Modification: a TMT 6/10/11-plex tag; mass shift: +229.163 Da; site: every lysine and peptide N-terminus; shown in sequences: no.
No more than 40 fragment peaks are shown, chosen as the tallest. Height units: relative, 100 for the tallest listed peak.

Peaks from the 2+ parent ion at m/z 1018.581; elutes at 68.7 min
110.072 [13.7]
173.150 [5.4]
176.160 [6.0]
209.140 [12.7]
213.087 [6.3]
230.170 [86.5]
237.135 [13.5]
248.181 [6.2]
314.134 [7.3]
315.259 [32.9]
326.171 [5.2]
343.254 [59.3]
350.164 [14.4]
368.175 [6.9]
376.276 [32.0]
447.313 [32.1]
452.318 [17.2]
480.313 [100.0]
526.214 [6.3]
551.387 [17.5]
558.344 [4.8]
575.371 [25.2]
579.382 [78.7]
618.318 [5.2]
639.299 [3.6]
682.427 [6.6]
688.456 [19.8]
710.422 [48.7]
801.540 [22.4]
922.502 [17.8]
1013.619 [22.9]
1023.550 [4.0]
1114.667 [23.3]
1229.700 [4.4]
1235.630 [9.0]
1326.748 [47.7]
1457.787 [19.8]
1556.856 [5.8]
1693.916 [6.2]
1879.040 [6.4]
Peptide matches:
1. IHVMPDTPDILQAK, 0.99
Molecular formula: C86[13C]8H156N20[15N]2O25S | Calculated mass: 2035.1542 Da | Share of listed intensity explained: 96% | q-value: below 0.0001 | From protein: Nebulin (NEB, F6U1P4) | Position in protein: 2244-2257 | Observed mass: 2035.147 Da | Order taken from the database: P8-D9
Fragment ions:
imm. H	110.072
HV-CO internal	209.140
PD internal	213.087
tag ion	230.170
HV internal	237.135
PDT internal	314.134
a1	315.259
PDI internal	326.171
b1	343.254
HVM internal	368.175
y1	376.276
y2	447.313
a2	452.318
b2	480.313
PDTPD internal	526.214
a3	551.387
y3-NH3	558.344
y3	575.371
b3	579.382
b9++	618.318
PDTPDI internal	639.299
a4	682.427
y4	688.456
b4	710.422
y5	801.540
b6	922.502
y7	1013.619
b7	1023.550
y8	1114.667
y9	1229.700
b9	1235.630
y10	1326.748
y11	1457.787
y12	1556.856
y13	1693.916

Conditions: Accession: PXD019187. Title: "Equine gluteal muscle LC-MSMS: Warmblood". Sample from Equus caballus. Conditions of this sample: strain: Warmblood; material: gluteus medius muscle; mixed groups: myofibrillar myopathy and control horses in one TMT10 set; extract: RIPA buffer protein extract, tryptic peptides. Peptides were generated by digestion with trypsin. The experiment used Q Exactive HF as its mass spectrometer.